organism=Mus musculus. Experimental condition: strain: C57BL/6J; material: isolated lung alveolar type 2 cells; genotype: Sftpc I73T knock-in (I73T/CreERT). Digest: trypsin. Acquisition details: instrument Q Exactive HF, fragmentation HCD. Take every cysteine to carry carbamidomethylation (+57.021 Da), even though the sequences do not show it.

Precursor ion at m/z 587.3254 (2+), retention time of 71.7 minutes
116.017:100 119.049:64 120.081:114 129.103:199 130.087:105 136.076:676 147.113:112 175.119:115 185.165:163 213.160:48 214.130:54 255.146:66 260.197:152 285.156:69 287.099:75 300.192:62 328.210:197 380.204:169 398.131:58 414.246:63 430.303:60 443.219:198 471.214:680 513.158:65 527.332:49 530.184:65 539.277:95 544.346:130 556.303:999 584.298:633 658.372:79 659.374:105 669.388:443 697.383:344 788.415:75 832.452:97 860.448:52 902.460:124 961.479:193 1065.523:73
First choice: VLSTDMLAAPR
Conf.: 90%
Intensity explained: 13%; Cleavages seen: 7 of 10; Source protein: Ral GTPase-activating protein subunit alpha-2 (Ralgapa2, A3KGS3); Position in protein: 1087-1097; Protein's organism: Mus musculus; Measured neutral mass: 1172.636 Da
Peaks accounted for: 175.119 [y1]; 414.246 [y4]; 527.332 [y5]; 658.372 [y6]; 961.479 [y9]; 213.160 [b2]; 300.192 [b3]; 902.460 [b9]; 255.146 [y2-17]; 185.165 [a2]
Looks chimeric with: RGPCIIYNEDNGIIK (3+), giving 147.113 [y1]; 214.130 [b2]; 260.197 [y2]; 430.303 [y4]; 471.214 [b4]; 544.346 [y5]; 584.298 [b5]; 659.374 [y6]; 697.383 [b6]; 788.415 [y7]; 860.448 [b7]; 1065.523 [y9]